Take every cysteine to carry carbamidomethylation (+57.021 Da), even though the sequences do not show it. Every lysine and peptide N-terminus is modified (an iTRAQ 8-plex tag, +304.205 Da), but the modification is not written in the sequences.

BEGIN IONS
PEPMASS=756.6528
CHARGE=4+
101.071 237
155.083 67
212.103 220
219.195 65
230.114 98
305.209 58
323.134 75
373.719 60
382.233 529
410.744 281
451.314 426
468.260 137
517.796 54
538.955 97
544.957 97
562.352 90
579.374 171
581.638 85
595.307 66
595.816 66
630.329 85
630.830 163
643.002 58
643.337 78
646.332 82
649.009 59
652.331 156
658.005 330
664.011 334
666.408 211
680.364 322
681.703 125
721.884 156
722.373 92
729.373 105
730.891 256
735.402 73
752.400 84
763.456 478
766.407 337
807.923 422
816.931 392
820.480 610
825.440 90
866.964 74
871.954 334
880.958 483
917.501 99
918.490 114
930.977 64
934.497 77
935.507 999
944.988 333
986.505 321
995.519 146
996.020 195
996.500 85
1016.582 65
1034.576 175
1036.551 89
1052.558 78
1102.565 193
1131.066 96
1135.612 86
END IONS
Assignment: EGLM(ox)TTVHAVTATQQTVDGPSQK (firm, 99%)
Modified residues: oxidation on M4
Chemical formula: C114[13C]14H215N35[15N]2O44S
Calculated mass: 3022.5855 Da
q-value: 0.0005
Neutral mass: 3022.582 Da
Order taken from the database: E1-V7
Fragment ions: imm Q = 101.071, internal GP = 155.083, internal TQ-H2O = 212.103, internal TQ = 230.114, intact tag = 305.209, y4-NH3^2 = 373.719, y4^2 = 382.233, y5^2 = 410.744, y1 = 451.314, y6^2 = 468.260, y7^2 = 517.796, y2-NH3 = 562.352, y2 = 579.374, b8^2 = 595.307, b9^2 = 630.830, y3 = 666.408, b10^2 = 680.364, b11-H2O^2 = 721.884, b11^2 = 730.891, precursor-NH3^4 = 752.400, y4 = 763.456, b12^2 = 766.407, b13-H2O^2 = 807.923, b13^2 = 816.931, y5 = 820.480, b14-H2O^2 = 871.954, b14^2 = 880.958, y6-H2O = 917.501, y6-NH3 = 918.490, y6 = 935.507, b15^2 = 944.988, b16^2 = 995.519, b16^2 M+1 = 996.020, y7 = 1034.576, b7 = 1052.558, b18^2 = 1102.565, b19^2 = 1131.066, y8 = 1135.612

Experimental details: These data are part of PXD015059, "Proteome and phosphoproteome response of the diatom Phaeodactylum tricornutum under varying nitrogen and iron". Origin (species): Phaeodactylum tricornutum. Conditions of this sample: material: cells. Protein digestion was performed with trypsin. Acquisition instrument: LTQ Orbitrap Velos.